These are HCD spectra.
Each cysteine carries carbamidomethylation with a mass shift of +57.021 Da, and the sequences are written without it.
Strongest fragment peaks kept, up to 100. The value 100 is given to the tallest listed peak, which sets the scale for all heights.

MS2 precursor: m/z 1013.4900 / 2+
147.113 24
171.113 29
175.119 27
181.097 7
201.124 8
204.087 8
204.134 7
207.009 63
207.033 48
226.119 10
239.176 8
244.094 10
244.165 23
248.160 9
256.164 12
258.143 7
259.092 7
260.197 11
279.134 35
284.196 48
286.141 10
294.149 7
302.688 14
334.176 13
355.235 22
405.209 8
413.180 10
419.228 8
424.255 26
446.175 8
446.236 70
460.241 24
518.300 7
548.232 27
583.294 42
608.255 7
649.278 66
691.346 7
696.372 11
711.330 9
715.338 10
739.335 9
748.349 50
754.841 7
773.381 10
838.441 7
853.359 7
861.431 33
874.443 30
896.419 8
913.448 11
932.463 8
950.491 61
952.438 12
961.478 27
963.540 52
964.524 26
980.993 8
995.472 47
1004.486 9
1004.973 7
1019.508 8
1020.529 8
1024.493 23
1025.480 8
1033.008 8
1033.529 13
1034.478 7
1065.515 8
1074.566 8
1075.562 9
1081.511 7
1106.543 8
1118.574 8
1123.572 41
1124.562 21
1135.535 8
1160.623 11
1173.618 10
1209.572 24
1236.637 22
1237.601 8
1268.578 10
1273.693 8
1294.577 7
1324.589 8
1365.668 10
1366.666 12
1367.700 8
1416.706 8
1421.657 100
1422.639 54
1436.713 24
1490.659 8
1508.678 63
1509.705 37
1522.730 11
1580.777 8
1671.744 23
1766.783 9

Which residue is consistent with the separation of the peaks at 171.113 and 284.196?
The difference is 113.083, which corresponds to leucine or isoleucine (L/I), residue mass 113.084.

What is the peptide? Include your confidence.
VALAYSPDGQYIVTGGDDGK
Certainty: 0.99

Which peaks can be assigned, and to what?
147.11 [y1]; 171.11 [b2]; 204.13 [y2]; 256.16 [int. ALA]; 258.14 [int. VTG]; 284.20 [b3]; 355.24 [b4]; 419.23 [int. ALAY]; 518.30 [b5]; 548.23 [y6]; 649.28 [y7]; 711.33 [y14++]; 748.35 [y8]; 754.84 [y15++]; 861.43 [y9]; 874.44 [b9]; 1004.49 [prec-H2O++]; 1004.97 [prec-NH3++]; 1024.49 [y10]; 1135.54 [y11-NH3]; 1209.57 [y12]; 1324.59 [y13]; 1421.66 [y14]; 1490.66 [y15-H2O]; 1508.68 [y15]; 1671.74 [y16]